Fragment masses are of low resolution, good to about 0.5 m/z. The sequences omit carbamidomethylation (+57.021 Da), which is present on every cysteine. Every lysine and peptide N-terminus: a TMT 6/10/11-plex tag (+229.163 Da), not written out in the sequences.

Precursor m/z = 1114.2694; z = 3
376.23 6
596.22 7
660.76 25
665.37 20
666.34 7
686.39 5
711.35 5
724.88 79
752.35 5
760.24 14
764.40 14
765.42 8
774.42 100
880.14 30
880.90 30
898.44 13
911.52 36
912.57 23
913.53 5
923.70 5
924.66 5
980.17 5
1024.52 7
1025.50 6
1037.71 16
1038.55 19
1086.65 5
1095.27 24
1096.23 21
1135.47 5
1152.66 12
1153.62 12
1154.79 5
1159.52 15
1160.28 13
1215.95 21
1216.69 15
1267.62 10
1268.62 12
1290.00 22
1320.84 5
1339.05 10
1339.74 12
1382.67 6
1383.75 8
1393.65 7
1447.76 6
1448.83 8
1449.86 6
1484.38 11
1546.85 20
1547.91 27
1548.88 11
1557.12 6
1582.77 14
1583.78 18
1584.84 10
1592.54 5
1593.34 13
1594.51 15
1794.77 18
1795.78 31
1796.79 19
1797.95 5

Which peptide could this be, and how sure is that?
  TLIEKFEQVPDSLDDQIFVCEK (prob. 0.99)

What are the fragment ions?
y1 = 376.23 | y3 = 665.37 | y4 = 764.40 | y5 = 911.52 | y6 = 1024.52 | y7 = 1152.66 | y8 = 1267.62 | y9 = 1382.67 | y11 = 1582.77 | y13 = 1794.77 | y13++ = 898.44 | b4 = 686.39 | b7++ = 660.76 | b8 = 1447.76 | b8++ = 724.88 | b9 = 1546.85 | b9++ = 774.42 | b11++ = 880.14 | b12++ = 923.70 | b13++ = 980.17 | b14++ = 1037.71 | b15++ = 1095.27 | b16++ = 1159.52 | b17++ = 1215.95 | b19++ = 1339.05 | y7-NH3 = 1135.47 | y19-H2O++ = 1383.75 | y3 M+1 = 666.34 | y4 M+1 = 765.42 | y5 M+1 = 912.57

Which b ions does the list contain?
b4, b7, b8, b9, b11, b12, b13, b14, b15, b16, b17 and b19.